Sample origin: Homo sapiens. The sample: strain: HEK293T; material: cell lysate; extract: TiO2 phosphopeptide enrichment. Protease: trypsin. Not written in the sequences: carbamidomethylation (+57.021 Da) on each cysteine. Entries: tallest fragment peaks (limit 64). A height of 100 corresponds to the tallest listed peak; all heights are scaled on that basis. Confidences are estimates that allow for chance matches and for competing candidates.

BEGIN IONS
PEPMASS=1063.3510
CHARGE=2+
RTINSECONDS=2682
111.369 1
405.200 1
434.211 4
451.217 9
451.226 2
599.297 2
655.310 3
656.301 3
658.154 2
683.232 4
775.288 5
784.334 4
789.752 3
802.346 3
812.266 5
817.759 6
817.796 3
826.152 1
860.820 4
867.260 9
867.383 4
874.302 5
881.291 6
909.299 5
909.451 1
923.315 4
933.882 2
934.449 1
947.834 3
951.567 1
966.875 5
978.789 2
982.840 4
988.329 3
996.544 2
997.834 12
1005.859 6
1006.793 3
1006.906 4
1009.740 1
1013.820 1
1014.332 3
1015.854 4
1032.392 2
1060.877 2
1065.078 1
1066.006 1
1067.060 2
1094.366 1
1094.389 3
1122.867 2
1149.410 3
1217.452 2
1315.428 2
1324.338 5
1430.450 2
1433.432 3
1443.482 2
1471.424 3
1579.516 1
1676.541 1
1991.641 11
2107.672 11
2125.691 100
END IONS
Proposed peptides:
1) KEES[Phospho]EES[Phospho]DDDM[Oxidation]GFGLFD [secure]
Modified residues: phosphorylation on S4, phosphorylation on S7 and oxidation on M11
Chemical formula: C81H118N18O43P2S
Calculated mass: 2124.6796 Da
Mass error: +3.7 ppm
Matched intensity: 51%
Measured neutral mass: 2124.687 Da
Stretches of unproven order: K1-E5, S7-D8, G12-F13, G14-D17
Peaks accounted for:
* 2125.691 = precursor
* 451.217 = y4
* 817.759 = b14-H3PO4++
* 881.291 = b7-H3PO4
* 874.302 = b15-H3PO4++
* 1324.338 = b10
* 812.266 = b6
* 683.232 = b5
* 784.334 = y7-H2O
* 655.310 = y6
* 988.329 = b16-NH3++
* 802.346 = y7
* 947.834 = b16-H3PO4++
* 1032.392 = y9
* 1443.482 = y12
* 1430.450 = b12-H3PO4